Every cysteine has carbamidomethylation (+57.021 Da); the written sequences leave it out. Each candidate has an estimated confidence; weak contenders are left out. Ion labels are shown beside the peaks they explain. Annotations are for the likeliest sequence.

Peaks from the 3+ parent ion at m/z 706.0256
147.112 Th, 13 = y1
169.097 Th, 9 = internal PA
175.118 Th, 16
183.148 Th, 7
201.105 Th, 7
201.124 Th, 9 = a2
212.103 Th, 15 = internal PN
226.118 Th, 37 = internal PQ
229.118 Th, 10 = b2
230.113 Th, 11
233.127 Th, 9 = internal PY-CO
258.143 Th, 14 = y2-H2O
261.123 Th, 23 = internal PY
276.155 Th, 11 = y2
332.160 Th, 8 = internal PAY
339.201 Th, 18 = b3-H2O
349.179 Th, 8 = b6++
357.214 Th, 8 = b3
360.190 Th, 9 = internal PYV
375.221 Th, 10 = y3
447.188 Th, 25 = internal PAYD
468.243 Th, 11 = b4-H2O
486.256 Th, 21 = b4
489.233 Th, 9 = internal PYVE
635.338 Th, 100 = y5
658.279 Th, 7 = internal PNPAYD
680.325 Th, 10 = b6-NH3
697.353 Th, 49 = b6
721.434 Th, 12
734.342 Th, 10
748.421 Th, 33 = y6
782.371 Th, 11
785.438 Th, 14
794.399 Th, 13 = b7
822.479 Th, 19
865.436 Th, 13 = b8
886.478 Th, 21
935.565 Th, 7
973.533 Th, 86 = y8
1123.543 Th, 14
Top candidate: LDKEPNPAYDPQLPYVEK
Confidence in the match: 99%
Mods: none
Calculated monoisotopic mass: 2115.0524 Da
Error: +1.2 ppm
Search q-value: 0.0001
Protein: Tight junction protein ZO-1 (Tjp1, A0A0G2K2P5)
Location: 1031-1048
Neutral mass: 2115.055 Da
Residues the ladder does not order: L1-D2, P5-N6, Y9-D10, P11-Q12, P14-Y15

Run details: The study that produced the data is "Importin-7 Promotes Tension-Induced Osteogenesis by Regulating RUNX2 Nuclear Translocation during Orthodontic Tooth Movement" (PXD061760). This sample is of Rattus norvegicus origin. The sample: material: bone marrow mesenchymal stem cells (lysate); pull-down: anti-IPO7 antibody; extract: immunoprecipitate. Digestion enzyme: trypsin. Mass spectrometer used: Q Exactive. Fragments with a clear isotope pattern were recalculated as singly charged ions.